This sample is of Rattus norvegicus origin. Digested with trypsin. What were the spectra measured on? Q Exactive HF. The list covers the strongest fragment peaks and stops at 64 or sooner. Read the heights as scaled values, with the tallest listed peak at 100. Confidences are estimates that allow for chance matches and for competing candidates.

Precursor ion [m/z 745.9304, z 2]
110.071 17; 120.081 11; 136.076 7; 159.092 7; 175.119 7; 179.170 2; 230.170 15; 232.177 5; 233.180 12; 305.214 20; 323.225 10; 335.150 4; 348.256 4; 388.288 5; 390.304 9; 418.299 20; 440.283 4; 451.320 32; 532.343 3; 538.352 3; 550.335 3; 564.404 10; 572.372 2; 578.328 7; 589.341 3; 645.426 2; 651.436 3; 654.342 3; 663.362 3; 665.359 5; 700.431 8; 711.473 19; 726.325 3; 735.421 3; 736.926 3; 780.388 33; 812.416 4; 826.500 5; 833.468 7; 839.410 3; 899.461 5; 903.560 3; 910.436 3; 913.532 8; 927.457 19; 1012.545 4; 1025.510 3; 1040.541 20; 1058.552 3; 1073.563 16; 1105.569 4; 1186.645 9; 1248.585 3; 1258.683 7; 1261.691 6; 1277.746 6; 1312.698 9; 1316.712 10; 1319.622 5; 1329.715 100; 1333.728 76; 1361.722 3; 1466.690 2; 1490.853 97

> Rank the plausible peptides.
[TMTpro]-LC[Carbamidomethyl]SDFLK[TMTpro]
Probability correct: 99%

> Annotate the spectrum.
F immonium	120.08
tag ion	305.21
a1	390.30
b1	418.30
y1	451.32
a2	550.34
y2	564.40
b2	578.33
b3	665.36
y3	711.47
precursor-H2O++	736.93
b4	780.39
y4	826.50
a5	899.46
y5	913.53
b5	927.46
a6	1012.55
b6	1040.54
y6	1073.56
precursor	1490.85

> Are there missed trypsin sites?
None were missed.

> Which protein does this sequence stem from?
SBF1/SBF2 domain-containing protein (6430548M08Rikl, A6IZL7), residues 375 to 381.

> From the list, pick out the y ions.
y1, y2, y3, y4, y5 and y6.